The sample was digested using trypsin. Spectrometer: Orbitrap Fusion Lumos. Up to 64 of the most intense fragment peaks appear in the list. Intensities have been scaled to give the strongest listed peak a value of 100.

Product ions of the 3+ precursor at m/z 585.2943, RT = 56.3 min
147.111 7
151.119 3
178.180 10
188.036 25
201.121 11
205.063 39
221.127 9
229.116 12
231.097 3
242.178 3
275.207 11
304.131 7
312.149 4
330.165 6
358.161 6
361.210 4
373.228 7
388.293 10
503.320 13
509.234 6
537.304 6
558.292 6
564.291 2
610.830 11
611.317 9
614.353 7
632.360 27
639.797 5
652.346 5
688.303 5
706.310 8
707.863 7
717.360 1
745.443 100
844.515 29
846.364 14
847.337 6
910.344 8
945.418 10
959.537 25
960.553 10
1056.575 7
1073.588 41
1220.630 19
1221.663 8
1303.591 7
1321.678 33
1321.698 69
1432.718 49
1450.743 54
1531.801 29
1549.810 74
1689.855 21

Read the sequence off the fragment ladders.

Neutral precursor mass: 1752.861 Da, from m/z 585.2943 at charge 3+.

Series: y; read from: C-terminus; start: water plus a proton (19.018):
y1 147.111: +128.093 = K
y2 275.207: +128.096 = K
y3 388.293: +113.086 = L/I
y4 503.320: +115.027 = D
y5 632.360: +129.040 = E
y6 745.443: +113.083 = L/I
y7 844.515: +99.072 = V
y8 959.537: +115.022 = D
y9 1073.588: +114.051 = N
y11 1321.698: +248.110 = possibly F + T
y12 1450.743: +129.045 = E
y13 1549.810: +99.067 = V
Going from the last y ion to the whole peptide (MH+): 204.06 = possibly G + M(+15.99)

Take a proton (1.007) as the start and read the b series from the N-terminus:
b2 205.063: +204.056 = possibly G + M(+15.99)
b3 304.131: +99.068 = V
b? 910.344: +606.213 = a gap that this step does not resolve

Result: <204.056>VE<248.110>NDVLEDLKK, incomplete where a mass is shown. Mass does not tell L from I, so L stands for either.

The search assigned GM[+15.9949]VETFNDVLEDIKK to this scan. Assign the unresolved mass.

204.056 Da is GM[+15.9949], whose residues add up to 204.057.
248.110 Da is TF, whose residues add up to 248.116.
The whole peptide comes to 1752.860 Da, against 1752.861 measured.

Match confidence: 99%
Peak assignments: 147.111: y1, 201.121: int. VE-CO, 205.063: b2, 229.116: int. VE, 231.097: int. ET, 275.207: y2, 304.131: b3, 330.165: int. VET, 358.161: int. LED, 373.228: y6++, 388.293: y3, 503.320: y4, 537.304: y9++, 610.830: y10++, 614.353: y5-H2O, 632.360: y5, 652.346: y11-H2O++, 717.360: y12-NH3++, 745.443: y6, 844.515: y7, 846.364: b8-CH4SO, 910.344: b8, 959.537: y8, 1073.588: y9, 1220.630: y10, 1321.698: y11, 1432.718: y12-H2O, 1450.743: y12, 1531.801: y13-H2O, 1549.810: y13